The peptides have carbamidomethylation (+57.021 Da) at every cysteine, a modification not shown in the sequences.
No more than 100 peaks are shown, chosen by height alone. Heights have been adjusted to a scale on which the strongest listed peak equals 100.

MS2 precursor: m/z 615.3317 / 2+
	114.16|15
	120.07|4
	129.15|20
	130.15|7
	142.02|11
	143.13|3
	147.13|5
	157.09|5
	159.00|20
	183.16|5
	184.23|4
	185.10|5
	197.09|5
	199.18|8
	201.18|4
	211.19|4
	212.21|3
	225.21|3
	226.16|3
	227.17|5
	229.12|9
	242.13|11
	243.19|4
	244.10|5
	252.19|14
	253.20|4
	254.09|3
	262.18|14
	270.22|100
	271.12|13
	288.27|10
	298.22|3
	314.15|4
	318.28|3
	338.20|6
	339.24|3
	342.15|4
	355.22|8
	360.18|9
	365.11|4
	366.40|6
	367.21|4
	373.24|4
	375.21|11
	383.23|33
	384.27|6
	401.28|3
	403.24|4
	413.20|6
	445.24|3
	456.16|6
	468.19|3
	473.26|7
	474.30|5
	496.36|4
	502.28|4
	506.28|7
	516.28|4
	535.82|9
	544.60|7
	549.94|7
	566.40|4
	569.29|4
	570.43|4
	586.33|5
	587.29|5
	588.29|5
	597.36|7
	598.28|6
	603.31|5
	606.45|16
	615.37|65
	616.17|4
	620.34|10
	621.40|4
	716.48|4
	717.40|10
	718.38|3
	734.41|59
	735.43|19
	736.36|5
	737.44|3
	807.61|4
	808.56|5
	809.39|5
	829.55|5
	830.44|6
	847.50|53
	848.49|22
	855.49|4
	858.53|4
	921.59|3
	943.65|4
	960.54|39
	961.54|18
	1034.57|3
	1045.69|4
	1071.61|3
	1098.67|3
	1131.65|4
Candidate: [Formyl]-IQLINNMLDK
Posterior probability: 85%
Not ruled out: other (15%)
Elemental formula: C53H92N14O17S
Monoisotopic mass: 1228.6486 Da
Precursor error: +0.2 ppm
Bonds covered: 9 of 9
Source protein: Phosphoglycerate kinase 1 (PGK1, P00558)
Protein positions: 221-230
Precursor neutral mass: 1228.649 Da
Stretches of unproven order: none
Peak identities: 114.16 a1 | 129.15 y1-H2O | 142.02 b1 | 147.13 y1 | 242.13 a2 | 252.19 b2-H2O | 262.18 y2 | 270.22 b2 | 355.22 a3 | 375.21 y3 | 383.23 b3 | 384.27 b3+i | 496.36 b4 | 506.28 y4 | 535.82 y9-H2O^2 | 603.31 y5-NH3 | 606.45 prec-H2O^2 | 620.34 y5 | 621.40 y5+i | 717.40 y6-NH3 | 718.38 y6-NH3+i | 734.41 y6 | 735.43 y6+i | 830.44 y7-NH3 | 847.50 y7 | 848.49 y7+i | 855.49 b7 | 960.54 y8 | 961.54 y8+i | 1071.61 y9-NH3

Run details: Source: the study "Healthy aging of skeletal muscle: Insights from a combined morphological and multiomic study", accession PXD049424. Taxon: Homo sapiens. Conditions of this sample: material: skeletal muscle biopsy; clinical group: healthy (no neuromuscular disorder); extract: whole tissue protein lysate, tryptic digest. Proteolytic enzyme: trypsin. The peptide ions were fragmented by HCD; the mass spectrometer was Orbitrap Fusion Lumos. The fragment scans are low resolution (about ±0.5 m/z).